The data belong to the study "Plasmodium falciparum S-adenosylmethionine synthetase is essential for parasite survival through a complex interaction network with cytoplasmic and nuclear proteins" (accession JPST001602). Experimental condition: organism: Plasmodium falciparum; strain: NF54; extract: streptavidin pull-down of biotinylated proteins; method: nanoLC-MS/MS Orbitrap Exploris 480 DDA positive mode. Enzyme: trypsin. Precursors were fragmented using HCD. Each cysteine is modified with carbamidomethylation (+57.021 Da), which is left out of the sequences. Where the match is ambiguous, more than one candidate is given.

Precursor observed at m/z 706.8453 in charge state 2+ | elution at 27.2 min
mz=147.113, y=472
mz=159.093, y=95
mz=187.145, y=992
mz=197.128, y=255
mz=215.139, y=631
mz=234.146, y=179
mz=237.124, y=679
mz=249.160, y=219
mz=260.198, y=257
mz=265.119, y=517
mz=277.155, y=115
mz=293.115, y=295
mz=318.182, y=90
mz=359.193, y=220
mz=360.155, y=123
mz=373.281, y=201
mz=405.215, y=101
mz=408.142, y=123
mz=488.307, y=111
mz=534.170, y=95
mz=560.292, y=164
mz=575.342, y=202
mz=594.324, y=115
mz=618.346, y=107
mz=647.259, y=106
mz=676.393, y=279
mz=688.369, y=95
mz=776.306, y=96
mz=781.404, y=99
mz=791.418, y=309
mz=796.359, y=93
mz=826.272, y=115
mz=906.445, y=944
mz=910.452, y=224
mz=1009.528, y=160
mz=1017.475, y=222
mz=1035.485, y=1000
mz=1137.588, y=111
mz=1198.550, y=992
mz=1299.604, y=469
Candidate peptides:
  ITYEDDTSDLLK - 0.99
Elemental formula: C61H97N13O25; Calculated monoisotopic mass: 1411.6719 Da; Precursor mass error: +3.0 ppm; Backbone bonds with an ion: 11 of 11; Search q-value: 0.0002; Neutral mass: 1411.676 Da
Peak annotations:
y1	147.11
a2	187.15
b2-18	197.13
b2	215.14
int TY-28	237.12
y2	260.20
int TY	265.12
int YE	293.12
y3	373.28
int YED	408.14
y4	488.31
y5	575.34
y6	676.39
y7	791.42
y8	906.45
y9-18	1017.48
y9	1035.49
y10	1198.55
y11	1299.60